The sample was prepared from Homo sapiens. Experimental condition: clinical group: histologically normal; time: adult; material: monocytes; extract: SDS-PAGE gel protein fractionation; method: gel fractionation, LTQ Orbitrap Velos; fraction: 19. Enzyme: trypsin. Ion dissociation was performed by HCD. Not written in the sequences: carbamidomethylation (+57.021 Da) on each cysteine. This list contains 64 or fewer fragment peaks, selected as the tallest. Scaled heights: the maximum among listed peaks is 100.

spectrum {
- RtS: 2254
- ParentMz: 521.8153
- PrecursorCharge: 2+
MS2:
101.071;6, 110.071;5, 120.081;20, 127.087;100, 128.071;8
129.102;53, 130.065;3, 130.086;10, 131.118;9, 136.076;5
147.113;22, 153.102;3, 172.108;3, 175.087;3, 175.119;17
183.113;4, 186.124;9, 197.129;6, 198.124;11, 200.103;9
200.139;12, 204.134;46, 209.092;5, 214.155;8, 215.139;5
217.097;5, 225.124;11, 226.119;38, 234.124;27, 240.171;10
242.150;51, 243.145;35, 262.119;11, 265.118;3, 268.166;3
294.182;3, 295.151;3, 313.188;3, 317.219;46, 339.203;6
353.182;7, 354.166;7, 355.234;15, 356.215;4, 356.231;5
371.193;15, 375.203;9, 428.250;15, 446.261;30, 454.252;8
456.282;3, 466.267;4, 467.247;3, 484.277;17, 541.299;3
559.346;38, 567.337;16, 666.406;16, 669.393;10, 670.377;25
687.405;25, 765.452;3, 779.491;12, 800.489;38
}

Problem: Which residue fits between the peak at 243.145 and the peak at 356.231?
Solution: Peak-to-peak difference 113.086; matches leucine or isoleucine (L/I), residue mass 113.084.

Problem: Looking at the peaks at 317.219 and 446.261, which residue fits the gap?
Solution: The match is glutamate (E): gap 129.042, residue mass 129.043.

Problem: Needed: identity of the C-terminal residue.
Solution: K = lysine.

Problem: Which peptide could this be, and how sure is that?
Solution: [+43.0058]-AKLQIELGK
ID confidence: 99%

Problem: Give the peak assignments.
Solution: 147.113 y1; 204.134 y2; 317.219 y3; 446.261 y4; 559.346 y5; 687.405 y6; 800.489 y7; 243.145 b2; 356.231 b3; 129.102 y1-H2O; 130.086 y1-NH3; 186.124 y2-H2O; 428.250 y4-H2O; 669.393 y6-H2O; 670.377 y6-NH3; 456.282 y8-NH3^2+; 226.119 b2-NH3; 339.203 b3-NH3; 214.155 int LQ-CO; 242.150 int LQ; 353.182 int QIE-H2O; 355.234 int LQI; 371.193 int QIE; 484.277 int LQIE; 101.071 imm. Q

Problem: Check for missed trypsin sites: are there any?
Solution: Cleavage was missed after K2, for a total of 1.